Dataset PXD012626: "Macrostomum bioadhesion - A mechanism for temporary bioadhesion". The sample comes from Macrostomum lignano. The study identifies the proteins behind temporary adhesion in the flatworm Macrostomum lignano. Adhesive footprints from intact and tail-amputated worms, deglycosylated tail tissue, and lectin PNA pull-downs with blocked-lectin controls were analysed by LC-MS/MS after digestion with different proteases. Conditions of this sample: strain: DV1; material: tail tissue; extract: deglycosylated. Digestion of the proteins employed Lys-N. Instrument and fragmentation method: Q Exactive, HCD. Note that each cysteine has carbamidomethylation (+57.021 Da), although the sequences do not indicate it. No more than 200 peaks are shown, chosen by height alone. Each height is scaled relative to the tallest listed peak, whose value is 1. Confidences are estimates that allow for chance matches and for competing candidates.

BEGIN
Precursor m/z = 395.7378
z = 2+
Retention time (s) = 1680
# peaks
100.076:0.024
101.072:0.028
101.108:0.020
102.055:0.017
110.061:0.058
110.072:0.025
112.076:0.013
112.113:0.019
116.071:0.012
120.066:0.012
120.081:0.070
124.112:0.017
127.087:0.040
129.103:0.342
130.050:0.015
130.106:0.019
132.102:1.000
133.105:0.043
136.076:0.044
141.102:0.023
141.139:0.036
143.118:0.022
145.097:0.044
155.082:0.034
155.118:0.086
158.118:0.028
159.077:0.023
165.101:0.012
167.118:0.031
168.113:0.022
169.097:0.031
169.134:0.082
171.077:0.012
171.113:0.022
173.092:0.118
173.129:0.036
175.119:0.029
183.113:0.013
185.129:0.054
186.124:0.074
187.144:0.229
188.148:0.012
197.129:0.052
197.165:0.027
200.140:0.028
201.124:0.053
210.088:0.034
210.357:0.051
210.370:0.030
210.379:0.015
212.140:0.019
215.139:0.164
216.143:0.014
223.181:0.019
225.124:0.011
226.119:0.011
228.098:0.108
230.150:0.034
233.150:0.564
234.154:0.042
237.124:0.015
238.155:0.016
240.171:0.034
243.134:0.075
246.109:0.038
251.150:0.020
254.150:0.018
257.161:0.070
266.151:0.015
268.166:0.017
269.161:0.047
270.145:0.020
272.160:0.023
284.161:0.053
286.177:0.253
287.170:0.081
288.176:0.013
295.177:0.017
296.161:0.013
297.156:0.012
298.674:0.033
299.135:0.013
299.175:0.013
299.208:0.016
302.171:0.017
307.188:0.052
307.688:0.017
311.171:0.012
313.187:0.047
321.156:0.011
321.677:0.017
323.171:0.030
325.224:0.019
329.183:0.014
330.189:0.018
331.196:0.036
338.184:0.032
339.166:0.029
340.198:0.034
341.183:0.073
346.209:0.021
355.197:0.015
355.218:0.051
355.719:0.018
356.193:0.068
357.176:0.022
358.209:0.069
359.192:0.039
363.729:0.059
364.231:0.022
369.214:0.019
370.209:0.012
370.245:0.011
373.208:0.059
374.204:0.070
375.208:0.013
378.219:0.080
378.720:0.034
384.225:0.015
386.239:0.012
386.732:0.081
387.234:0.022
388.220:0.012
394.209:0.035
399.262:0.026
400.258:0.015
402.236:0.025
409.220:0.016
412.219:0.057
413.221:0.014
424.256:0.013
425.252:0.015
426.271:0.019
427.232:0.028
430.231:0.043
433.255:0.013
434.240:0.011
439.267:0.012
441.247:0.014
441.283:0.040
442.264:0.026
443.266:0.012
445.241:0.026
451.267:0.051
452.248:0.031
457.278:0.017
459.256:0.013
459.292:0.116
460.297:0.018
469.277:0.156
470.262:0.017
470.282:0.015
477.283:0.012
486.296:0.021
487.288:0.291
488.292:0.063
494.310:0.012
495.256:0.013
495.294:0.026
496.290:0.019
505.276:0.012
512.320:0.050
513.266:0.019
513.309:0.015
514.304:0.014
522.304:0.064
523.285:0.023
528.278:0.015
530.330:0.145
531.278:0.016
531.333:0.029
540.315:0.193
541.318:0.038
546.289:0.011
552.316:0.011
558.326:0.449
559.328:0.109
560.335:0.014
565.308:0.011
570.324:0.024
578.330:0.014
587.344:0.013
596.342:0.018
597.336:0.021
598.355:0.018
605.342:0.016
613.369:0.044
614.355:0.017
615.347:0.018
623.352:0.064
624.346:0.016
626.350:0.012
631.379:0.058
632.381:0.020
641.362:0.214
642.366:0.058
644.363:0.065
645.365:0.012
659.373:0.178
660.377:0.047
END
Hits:
#1 KGTSLATI, 0.99
PTMs: none
Calculated monoisotopic mass: 789.4596 Da
Matched intensity: 59%
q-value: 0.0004
Order not shown by the fragments: K1-G2
Peak annotations:
* 132.10 = y1
* 233.15 = y2
* 186.12 = b2
* 287.17 = b3
* 374.20 = b4
* 487.29 = b5
* 558.33 = b6
* 659.37 = b7
* 330.19 = b7++
* 215.14 = y2-H2O
* 286.18 = y3-H2O
* 399.26 = y4-H2O
* 486.30 = y5-H2O
* 587.34 = y6-H2O
* 644.36 = y7-H2O
* 168.11 = b2-H2O
* 169.10 = b2-NH3
* 269.16 = b3-H2O
* 270.15 = b3-NH3
* 356.19 = b4-H2O
* 357.18 = b4-NH3
* 469.28 = b5-H2O
* 470.26 = b5-NH3
* 540.32 = b6-H2O
* 641.36 = b7-H2O
* 321.68 = b7-NH3++
* 101.11 = a1
* 346.21 = a4
* 459.29 = a5
* 530.33 = a6
* 631.38 = a7
* 386.73 = p-H2O++
* 145.10 = int(AT-CO)
* 155.08 = int(AT-H2O)
* 159.08 = int(GT)
* 173.09 = int(AT)
* 173.13 = int(SL-CO)
* 183.11 = int(SL-H2O)
* 185.13 = int(LA)
* 201.12 = int(SL)
* 228.10 = int(GTS-H2O)
* 246.11 = int(GTS)
* 254.15 = int(SLA-H2O)
* 272.16 = int(SLA)
* 284.16 = int(TSL-H2O)
* 302.17 = int(TSL)
* 359.19 = int(GTSL)
* 373.21 = int(TSLA)
* 133.11 = y1 isotope
* 216.14 = y2-H2O isotope
* 234.15 = y2 isotope
* 288.18 = b3 isotope
* 375.21 = b4 isotope
* 387.23 = p-H2O++ isotope
* 460.30 = a5 isotope
* 470.28 = b5-H2O isotope
* 488.29 = b5 isotope
* 531.33 = a6 isotope
* 541.32 = b6-H2O isotope
* 559.33 = b6 isotope
* 560.34 = b6 2nd isotope
* 632.38 = a7 isotope
* 642.37 = b7-H2O isotope
* 645.37 = y7-H2O isotope
* 660.38 = b7 isotope